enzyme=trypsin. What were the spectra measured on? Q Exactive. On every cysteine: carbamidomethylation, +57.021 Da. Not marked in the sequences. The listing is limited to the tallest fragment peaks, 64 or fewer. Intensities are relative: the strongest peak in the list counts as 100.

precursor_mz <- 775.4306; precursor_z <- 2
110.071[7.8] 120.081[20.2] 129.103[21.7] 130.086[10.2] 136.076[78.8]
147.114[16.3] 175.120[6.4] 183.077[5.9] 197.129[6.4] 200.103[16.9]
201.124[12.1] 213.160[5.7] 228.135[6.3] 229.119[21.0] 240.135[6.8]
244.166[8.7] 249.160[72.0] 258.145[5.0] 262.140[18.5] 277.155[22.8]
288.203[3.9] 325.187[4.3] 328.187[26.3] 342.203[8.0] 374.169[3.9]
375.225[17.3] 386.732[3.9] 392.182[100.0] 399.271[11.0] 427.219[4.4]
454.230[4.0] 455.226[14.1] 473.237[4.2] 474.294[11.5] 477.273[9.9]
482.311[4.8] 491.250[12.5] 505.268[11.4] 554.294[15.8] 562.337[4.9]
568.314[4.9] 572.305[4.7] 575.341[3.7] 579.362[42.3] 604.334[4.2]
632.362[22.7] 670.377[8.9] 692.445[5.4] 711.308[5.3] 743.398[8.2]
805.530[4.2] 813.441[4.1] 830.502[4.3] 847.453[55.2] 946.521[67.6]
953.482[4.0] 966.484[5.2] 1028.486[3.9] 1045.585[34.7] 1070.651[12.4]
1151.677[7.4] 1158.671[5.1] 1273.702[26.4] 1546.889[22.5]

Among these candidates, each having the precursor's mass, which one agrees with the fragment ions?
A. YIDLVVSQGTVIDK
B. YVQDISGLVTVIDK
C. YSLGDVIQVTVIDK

A, sequence YIDLVVSQGTVIDK. b and y ion matches: 15 for A, 5 for B and 5 for C.

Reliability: 99%
Peaks accounted for:
  147.114 y1
  262.140 y2
  375.225 y3
  474.294 y4
  575.341 y5
  632.362 y6
  847.453 y8
  946.521 y9
  1045.585 y10
  1158.671 y11
  1273.702 y12
  277.155 b2
  392.182 b3
  505.268 b4
  604.334 b5
  129.103 y1-H2O
  130.086 y1-NH3
  743.398 y7-NH3
  374.169 b3-H2O
  249.160 a2
  477.273 a4
  201.124 int TV
  213.160 int LV
  229.119 int ID
  240.135 int GTV-H2O
  258.145 int GTV
  328.187 int DLV
  342.203 int IDL
  136.076 imm Y